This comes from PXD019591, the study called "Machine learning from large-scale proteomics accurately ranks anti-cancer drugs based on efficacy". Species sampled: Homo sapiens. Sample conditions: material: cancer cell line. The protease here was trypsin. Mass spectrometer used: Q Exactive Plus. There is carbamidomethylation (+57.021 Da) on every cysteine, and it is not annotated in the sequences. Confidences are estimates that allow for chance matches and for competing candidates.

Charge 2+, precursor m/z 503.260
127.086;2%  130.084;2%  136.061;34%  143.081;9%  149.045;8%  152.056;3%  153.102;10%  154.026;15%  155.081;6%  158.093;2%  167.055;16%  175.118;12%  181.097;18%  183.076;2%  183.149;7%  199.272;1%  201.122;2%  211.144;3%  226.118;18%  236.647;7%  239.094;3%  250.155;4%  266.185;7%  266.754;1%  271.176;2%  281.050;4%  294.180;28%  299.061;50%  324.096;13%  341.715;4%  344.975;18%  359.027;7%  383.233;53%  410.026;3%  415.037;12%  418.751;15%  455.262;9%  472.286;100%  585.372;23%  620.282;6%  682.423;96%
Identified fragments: y1 +R = 175.118, y4 +PSL = 472.286, y4^2+ = 236.647, y5 +L = 585.372, y6 +P = 682.423, y6^2+ = 341.715, b2 +AA = 143.081, b3 +T(ph) = 324.096, y1-NH3 = 158.093, y2-NH3 = 271.176, y4-NH3 = 455.262, y7-H3PO4^2+ = 383.233, y8-H3PO4^2+ = 418.751, b3-H3PO4 = 226.118, PL-CO internal = 183.149, SL internal = 201.122, PL internal = 211.144
Candidate peptides:
1. AAT(ph)PLPSLR: firm, 99%
Molecular formula: C41H73N12O15P
Share of listed intensity explained: 59%
Backbone bonds with an ion: 5 of 8
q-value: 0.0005
Protein match: TSC22 domain family protein 4 (TSC22D4, Q9Y3Q8)
Protein's organism: Homo sapiens
Precursor neutral mass: 1004.505 Da